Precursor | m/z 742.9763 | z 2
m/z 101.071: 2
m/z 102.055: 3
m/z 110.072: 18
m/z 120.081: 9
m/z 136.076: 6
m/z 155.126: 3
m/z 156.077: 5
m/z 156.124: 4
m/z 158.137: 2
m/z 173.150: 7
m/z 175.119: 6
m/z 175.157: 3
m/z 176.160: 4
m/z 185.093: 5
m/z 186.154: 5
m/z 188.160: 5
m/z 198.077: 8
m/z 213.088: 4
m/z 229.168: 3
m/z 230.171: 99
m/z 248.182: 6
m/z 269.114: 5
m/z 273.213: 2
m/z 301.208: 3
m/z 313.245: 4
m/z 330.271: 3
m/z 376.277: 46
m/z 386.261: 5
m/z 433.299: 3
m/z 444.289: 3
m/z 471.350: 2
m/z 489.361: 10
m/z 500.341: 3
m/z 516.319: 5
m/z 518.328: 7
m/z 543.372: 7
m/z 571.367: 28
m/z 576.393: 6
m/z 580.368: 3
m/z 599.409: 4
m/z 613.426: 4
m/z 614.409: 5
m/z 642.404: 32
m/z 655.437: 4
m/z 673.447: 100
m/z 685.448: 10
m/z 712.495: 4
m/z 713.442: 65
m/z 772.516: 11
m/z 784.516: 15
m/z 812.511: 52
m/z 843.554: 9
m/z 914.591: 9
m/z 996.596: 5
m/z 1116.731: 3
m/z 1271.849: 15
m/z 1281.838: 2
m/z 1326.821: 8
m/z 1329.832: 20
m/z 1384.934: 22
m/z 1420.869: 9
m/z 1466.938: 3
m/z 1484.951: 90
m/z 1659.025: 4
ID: (+229.16)-IK(+100.02)AAVPSIK(+229.16), probability 90%
PTMs: a TMT 6/10/11-plex tag on the N-terminus, succinylation on K2 and a TMT 6/10/11-plex tag on K9 | Monoisotopic mass: 1483.9380 Da | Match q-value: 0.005 | Protein: Phosphoglycerate kinase 1 (PGK1, P00558) | Protein positions: 40-48 | Protein's organism: Homo sapiens | Measured neutral mass: 1483.938 Da | Order not shown by the fragments: I1-K2
Identified fragments: y1 (376.277) | y2 (489.361) | y3 (576.393) | y4 (673.447) | y5 (772.516) | y6 (843.554) | y7 (914.591) | b2 (571.367) | b3 (642.404) | b4 (713.442) | b5 (812.511) | b7 (996.596) | y2-H2O (471.350) | y4-H2O (655.437) | a2 (543.372) | a3 (614.409) | a4 (685.448) | a5 (784.516) | p (1484.951) | int(PS) (185.093) | cleaved tag (230.171)

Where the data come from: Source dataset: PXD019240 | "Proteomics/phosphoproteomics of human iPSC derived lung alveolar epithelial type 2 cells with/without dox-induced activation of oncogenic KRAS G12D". Species sampled: Homo sapiens. Sample details: strain: iPSC line with NKX2-1 GFP and SFTPC tdTomato reporters; material: iPSC-derived alveolar epithelial type 2 cells; genotype: doxycycline-inducible KRAS G12D in AAVS1; extract: whole proteome; tmt mix: doxycycline vs vehicle. The digest was prepared with trypsin. MS used: Q Exactive HF-X. Peaks come from MaxQuant's processed lists, in which most multiply charged fragments are given as 1+.